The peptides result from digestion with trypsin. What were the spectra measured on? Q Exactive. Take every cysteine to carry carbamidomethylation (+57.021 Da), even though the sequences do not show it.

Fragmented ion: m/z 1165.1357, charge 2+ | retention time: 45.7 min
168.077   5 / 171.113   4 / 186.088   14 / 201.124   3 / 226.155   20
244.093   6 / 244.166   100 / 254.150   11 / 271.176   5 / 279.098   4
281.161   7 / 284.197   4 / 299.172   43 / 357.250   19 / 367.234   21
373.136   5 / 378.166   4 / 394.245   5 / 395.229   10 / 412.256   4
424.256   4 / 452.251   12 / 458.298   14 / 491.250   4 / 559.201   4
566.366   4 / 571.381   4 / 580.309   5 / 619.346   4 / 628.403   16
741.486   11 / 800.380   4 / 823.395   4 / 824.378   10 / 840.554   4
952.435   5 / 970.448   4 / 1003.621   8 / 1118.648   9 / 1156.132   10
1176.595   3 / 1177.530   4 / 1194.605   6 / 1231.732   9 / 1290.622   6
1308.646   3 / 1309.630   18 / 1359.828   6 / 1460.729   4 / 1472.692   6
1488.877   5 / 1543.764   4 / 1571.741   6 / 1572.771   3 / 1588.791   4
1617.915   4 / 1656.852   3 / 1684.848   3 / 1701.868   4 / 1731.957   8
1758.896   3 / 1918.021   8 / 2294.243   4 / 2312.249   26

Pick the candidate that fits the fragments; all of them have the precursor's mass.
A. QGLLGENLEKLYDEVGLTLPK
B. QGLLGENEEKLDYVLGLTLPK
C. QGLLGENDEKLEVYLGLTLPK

Best fit: B

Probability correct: 0.99
Peak identities:
ion	m/z
b(2)-H2O	168.077
internal-GL	171.113
b(2)	186.088
y(2)-H2O	226.155
internal-EN	244.093
y(2)	244.166
a(3)	271.176
internal-DY	279.098
b(3)-H2O	281.161
internal-GLL	284.197
b(3)	299.172
y(3)	357.250
internal-ENE	373.136
internal-DYV	378.166
b(4)-H2O	394.245
b(4)-NH3	395.229
b(4)	412.256
b(5)-NH3	452.251
y(4)	458.298
internal-LDYV	491.250
y(5)	571.381
b(6)-H2O	580.309
y(6)	628.403
y(7)	741.486
b(8)-H2O	823.395
b(8)-NH3	824.378
y(8)	840.554
b(9)-H2O	952.435
b(9)	970.448
y(9)	1003.621
y(10)	1118.648
precursor-H2O^2+	1156.132
b(11)-NH3	1194.605
y(11)	1231.732
b(12)-H2O	1308.646
b(12)-NH3	1309.630
y(12)	1359.828
b(13)-NH3	1472.692
y(13)	1488.877
b(14)	1588.791
y(14)	1617.915
b(15)-NH3	1684.848
b(15)	1701.868
y(15)	1731.957
b(16)	1758.896
y(17)	1918.021